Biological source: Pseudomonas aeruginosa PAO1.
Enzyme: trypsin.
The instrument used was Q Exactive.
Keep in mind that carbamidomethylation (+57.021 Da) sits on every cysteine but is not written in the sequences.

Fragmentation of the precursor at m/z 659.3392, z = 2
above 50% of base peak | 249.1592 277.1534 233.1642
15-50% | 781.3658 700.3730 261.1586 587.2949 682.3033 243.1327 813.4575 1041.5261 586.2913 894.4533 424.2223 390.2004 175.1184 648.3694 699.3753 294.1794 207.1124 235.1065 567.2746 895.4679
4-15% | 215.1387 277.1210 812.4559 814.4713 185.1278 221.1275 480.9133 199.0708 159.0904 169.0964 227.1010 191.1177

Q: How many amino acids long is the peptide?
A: A total of 11 residues.

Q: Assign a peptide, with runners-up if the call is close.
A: LYFLVDGSEFK
Reliability: 0.99

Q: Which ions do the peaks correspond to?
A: 249.1592 = a2, 277.1534 = b2, 781.3658 = y7, 682.3033 = y6, 1041.5261 = y9, 894.4533 = y8, 424.2223 = b3, 294.1794 = y2, 567.2746 = y5
Likely co-fragmented peptide: IFELILPEANR, 2+, precursor 657.87. Ions: 175.1184 = y1, 261.1586 = b2, 390.2004 = b3, 586.2913 = y5, 699.3753 = y6, 812.4559 = y7